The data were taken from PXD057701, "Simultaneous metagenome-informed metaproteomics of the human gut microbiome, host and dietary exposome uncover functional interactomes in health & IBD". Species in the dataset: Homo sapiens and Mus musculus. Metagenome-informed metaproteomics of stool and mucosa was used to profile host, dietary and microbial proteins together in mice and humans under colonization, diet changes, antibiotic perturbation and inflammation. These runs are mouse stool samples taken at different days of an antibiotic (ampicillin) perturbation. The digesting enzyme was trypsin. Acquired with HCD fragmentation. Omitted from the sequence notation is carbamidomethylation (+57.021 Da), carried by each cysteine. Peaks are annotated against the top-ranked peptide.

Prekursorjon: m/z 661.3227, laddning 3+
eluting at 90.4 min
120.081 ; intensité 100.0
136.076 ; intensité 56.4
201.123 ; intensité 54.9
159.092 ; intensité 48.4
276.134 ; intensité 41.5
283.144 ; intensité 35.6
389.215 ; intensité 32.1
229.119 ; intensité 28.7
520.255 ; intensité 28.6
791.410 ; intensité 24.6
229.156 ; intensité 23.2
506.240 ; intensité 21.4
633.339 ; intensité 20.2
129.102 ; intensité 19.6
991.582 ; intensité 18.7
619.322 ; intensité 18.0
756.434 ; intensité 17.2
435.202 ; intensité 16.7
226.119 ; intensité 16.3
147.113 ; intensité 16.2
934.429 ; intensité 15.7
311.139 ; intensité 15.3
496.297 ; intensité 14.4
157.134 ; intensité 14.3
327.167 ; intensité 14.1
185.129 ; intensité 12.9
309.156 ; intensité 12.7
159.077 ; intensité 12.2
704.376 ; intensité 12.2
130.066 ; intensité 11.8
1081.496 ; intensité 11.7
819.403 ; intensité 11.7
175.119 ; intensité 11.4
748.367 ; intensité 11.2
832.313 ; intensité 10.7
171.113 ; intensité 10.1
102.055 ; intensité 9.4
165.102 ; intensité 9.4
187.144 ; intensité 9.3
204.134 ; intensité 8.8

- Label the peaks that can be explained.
  147.11: y1 | 435.20: y3 | 506.24: y4 | 619.32: y5 | 748.37: y6 | 819.40: y7 | 934.43: y8 | 1081.50: y9 | 276.13: b2 | 389.22: b3 | 129.10: y1-H2O | 309.16: int PQT-H2O | 327.17: int PQT | 102.06: E immonium | 120.08: F immonium | 159.09: W immonium

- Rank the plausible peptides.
  FQIPQTWFDAELACQK - 0.99

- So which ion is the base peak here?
  m/z 120.081 represents F immonium, namely the immonium ion of phenylalanine.

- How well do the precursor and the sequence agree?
  Calculation gives m/z 661.3207, hence an error of +3.0 ppm.